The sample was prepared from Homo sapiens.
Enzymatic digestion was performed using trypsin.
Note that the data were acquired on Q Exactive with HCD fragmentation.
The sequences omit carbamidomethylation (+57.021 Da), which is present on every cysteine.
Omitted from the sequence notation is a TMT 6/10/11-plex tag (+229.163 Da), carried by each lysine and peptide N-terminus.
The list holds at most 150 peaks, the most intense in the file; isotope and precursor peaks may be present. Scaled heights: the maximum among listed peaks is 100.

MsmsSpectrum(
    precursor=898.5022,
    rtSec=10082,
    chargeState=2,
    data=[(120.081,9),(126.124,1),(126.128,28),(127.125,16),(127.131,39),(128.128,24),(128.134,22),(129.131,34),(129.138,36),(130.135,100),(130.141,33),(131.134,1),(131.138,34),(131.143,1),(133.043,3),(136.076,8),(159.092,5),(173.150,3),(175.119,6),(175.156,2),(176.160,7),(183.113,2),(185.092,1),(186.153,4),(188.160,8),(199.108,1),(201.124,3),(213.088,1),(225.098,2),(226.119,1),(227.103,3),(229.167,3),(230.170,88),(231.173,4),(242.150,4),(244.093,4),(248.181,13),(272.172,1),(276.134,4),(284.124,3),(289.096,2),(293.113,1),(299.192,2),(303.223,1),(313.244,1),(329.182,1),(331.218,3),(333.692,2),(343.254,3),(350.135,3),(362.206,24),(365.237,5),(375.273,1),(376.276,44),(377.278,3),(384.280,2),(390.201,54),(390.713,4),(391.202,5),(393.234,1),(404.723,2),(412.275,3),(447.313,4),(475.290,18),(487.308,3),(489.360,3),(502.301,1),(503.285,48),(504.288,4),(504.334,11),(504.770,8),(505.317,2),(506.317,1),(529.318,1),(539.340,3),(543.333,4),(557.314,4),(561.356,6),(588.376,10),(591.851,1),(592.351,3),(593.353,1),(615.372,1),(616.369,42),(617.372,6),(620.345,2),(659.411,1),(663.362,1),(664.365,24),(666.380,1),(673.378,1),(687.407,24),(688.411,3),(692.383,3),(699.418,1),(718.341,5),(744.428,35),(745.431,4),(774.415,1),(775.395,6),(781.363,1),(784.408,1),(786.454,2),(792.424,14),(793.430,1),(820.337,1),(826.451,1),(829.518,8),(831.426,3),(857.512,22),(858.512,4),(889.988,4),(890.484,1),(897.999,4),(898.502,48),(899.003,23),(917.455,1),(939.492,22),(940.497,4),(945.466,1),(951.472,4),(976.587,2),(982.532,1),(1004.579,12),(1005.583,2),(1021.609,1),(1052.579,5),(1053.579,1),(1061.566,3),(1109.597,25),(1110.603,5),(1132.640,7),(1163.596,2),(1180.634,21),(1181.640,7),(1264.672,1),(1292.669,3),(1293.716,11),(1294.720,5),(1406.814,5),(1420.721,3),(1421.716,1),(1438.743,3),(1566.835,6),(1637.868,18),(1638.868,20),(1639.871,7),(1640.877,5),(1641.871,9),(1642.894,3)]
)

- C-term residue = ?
  Lysine [K].

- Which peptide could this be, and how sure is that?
  CLLAGLFQCQK 99%

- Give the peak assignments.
  130.135 reporter ion, 230.170 whole tag, 390.201 b1, 898.502 p(2+), 503.285 b2, 376.276 y1, 616.369 b3, 127.131 reporter ion, 129.138 reporter ion, 744.428 b5, 131.138 reporter ion, 129.131 reporter ion, 130.141 reporter ion, 126.128 reporter ion, 1109.597 y7, 664.365 y3, 362.206 a1, 687.407 b4, 128.128 reporter ion, 899.003 p(2+) M+1, 939.492 y5, 128.134 reporter ion, 857.512 b6, 1180.634 y8, 475.290 a2, 127.125 reporter ion, 792.424 y4, 1004.579 b7, 504.334 y2, 1293.716 y9, 588.376 a3, 120.081 imm F, 829.518 a6, 1132.640 b8, 1181.640 y8 M+1, 617.372 b3 M+1, 775.395 y4-17, 1110.603 y7 M+1, 1406.814 y10, 391.202 b1 M+1, 1052.579 y6, 1294.720 y9 M+1, 504.288 b2 M+1, 745.431 b5 M+1, 940.497 y5 M+1, 889.988 p-17(2+), 276.134 FQ internal, 858.512 b6 M+1, 242.150 LAG internal, 231.173 whole tag M+1, 688.411 b4 M+1, 377.278 y1 M+1, 1420.721 b10, 133.043 imm C(cam), 487.308 y2-17, 1292.669 b9, 976.587 a7, 289.096 QC internal, 1005.583 b7 M+1, 659.411 a4, 131.143 reporter ion, 126.124 reporter ion, 131.134 reporter ion, 774.415 y4-18, 1053.579 y6 M+1, 1264.672 a9, 793.430 y4 M+1, 890.484 p-17(2+) M+1, 1421.716 b10 M+1

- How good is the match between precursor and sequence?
  The m/z calculates to 898.5018, so the error is +0.5 ppm.

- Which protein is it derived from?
  Lysophosphatidic acid phosphatase type 6 (ACP6, Q9NPH0), residues 175 to 185.